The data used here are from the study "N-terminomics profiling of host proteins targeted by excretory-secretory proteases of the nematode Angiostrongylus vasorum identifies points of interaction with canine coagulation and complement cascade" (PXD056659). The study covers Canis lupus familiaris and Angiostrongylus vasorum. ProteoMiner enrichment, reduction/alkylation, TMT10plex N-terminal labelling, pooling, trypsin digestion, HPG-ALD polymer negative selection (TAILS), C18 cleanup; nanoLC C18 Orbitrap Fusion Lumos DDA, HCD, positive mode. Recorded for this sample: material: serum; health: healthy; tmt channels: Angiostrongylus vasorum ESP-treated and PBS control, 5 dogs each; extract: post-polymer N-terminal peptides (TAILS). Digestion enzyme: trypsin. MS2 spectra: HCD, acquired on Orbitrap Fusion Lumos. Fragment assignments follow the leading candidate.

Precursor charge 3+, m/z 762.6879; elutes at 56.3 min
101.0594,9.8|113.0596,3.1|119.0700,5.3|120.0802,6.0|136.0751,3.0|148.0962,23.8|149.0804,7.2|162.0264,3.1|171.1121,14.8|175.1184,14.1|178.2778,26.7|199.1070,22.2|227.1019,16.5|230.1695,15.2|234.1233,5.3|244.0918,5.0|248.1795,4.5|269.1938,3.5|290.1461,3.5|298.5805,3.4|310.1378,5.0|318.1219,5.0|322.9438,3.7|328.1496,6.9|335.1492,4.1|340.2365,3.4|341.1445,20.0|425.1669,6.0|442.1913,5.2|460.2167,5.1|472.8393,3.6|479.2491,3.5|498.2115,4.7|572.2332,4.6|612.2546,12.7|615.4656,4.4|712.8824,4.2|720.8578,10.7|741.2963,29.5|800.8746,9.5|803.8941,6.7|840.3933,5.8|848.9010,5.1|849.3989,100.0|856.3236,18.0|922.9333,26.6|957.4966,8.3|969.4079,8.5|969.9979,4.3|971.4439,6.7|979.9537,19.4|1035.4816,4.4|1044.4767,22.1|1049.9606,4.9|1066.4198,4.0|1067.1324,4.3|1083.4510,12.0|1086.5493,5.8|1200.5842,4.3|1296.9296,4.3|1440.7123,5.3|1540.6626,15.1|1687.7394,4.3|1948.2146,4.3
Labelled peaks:
120.0802: Imm-F
136.0751: Imm-Y
171.1121: a2
175.1184: y1
199.1070: b2
227.1019: internal-PE
230.1695: tag ion
244.0918: internal-EN
310.1378: b3-H2O
318.1219: y2-NH3
328.1496: b3
335.1492: y2
341.1445: internal-PEN
425.1669: b4-NH3
442.1913: b4
498.2115: y3
572.2332: b5-NH3
612.2546: y4
720.8578: y9++
741.2963: y5
800.8746: y10++
840.3933: y11-H2O++
849.3989: y11++
856.3236: y6
922.9333: y12++
957.4966: internal-PC(+57.02)K(+229.16)NLD
969.4079: y7
971.4439: y13-NH3++
979.9537: y13++
1044.4767: y14++
1066.4198: y8-NH3
1083.4510: y8
1440.7123: y9
Ranked matches:
1) TPENFPC(+57.02)K(+229.16)NLDENYC(+57.02)R (very high, 99%)
PTMs: carbamidomethylation on C7, a TMT 6/10/11-plex tag on K8 and carbamidomethylation on C15; Chemical formula: C94[13C]4H149N26[15N]O32S2; Theoretical neutral mass: 2285.0408 Da; Share of listed intensity explained: 70%; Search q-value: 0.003; Observed mass: 2285.042 Da